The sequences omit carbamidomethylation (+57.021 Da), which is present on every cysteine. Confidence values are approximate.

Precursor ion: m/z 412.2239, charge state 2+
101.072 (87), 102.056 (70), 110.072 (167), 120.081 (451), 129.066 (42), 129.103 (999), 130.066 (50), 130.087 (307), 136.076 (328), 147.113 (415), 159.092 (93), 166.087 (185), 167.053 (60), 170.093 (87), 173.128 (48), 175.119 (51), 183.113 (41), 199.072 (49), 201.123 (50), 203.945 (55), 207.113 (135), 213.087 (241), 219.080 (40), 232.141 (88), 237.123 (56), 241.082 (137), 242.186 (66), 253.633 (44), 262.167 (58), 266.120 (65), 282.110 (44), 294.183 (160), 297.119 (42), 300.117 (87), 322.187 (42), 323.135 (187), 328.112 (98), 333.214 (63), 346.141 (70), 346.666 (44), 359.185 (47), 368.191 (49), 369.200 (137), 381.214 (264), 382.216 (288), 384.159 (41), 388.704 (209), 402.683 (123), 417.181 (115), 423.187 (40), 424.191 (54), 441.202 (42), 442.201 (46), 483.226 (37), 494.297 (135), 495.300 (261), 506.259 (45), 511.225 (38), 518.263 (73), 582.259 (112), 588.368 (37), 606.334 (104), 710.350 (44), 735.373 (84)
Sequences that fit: {"LKPTM[Oxidation]AF": "moderate, 70%"}
Observed mass: 822.433 Da
Peak annotations:
120.081: imm. F
166.087: y1
237.123: y2
242.186: b2
384.159: y3
518.263: y5-CH4SO
582.259: y5
710.350: y6

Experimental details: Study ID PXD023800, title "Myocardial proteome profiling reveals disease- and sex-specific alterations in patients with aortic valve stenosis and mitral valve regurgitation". Source organism: Homo sapiens. Sample conditions: run type: pooled QC; method: Q Exactive HF-X, label-free data-dependent acquisition, unfractionated. Enzyme: trypsin. Frag. method: HCD.